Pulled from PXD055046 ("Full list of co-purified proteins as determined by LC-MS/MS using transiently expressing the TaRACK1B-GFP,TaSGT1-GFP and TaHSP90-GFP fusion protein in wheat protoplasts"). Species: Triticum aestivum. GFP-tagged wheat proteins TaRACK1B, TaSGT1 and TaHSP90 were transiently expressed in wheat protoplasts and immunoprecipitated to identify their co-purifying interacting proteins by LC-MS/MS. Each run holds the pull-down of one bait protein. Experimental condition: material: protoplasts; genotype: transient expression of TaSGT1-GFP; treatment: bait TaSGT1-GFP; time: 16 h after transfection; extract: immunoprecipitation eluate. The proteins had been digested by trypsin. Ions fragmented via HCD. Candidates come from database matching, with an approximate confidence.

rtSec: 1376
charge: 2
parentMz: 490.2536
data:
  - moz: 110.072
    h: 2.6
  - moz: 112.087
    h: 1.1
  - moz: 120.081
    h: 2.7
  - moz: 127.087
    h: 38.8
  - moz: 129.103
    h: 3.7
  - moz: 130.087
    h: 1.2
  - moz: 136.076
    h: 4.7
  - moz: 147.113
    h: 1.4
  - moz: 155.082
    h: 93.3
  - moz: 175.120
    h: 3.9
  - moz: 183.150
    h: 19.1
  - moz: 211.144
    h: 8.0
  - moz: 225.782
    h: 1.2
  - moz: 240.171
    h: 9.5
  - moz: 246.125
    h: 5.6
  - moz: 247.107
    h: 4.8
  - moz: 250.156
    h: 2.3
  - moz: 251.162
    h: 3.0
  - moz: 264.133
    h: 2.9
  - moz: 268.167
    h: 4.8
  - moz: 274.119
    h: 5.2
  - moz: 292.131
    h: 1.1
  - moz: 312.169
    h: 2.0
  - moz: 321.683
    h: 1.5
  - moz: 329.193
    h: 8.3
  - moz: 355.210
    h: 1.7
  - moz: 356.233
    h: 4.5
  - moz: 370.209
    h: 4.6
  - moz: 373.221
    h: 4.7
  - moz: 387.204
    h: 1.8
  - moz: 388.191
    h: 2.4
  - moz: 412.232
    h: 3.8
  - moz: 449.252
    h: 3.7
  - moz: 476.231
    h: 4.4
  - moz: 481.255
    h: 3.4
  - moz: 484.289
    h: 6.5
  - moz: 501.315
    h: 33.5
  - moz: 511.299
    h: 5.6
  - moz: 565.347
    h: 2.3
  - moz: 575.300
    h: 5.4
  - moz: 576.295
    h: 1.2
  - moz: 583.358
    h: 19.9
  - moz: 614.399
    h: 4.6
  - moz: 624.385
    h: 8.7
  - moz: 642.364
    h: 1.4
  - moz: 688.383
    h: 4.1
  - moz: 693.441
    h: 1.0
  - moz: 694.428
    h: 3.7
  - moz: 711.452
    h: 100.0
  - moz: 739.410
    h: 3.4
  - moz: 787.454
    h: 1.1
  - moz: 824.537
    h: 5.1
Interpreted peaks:
  175.12 y1 +R
  329.19 y3 +PG
  476.23 y4 +M[Oxidation]
  575.30 y5 +V
  688.38 y6 +I
  292.13 b2 +QY
  312.17 y3-NH3
  412.23 y4-CH4SO
  511.30 y5-CH4SO
  624.39 y6-CH4SO
  787.45 y7-CH4SO
  274.12 b2-H2O
  387.20 b3-H2O
  388.19 b3-NH3
  264.13 a2
  481.26 p-H2O^2
  112.09 imm R-NH3
  136.08 imm Y
ID: QYIVM[Oxidation]PGR [90%]
PTMs: oxidation on M5 | Molecular formula: C43H70N12O12S | Mass error: -3.1 ppm | Observed mass: 978.493 Da | Order not fixed by the main ion series: Q1-Y2, P6-G7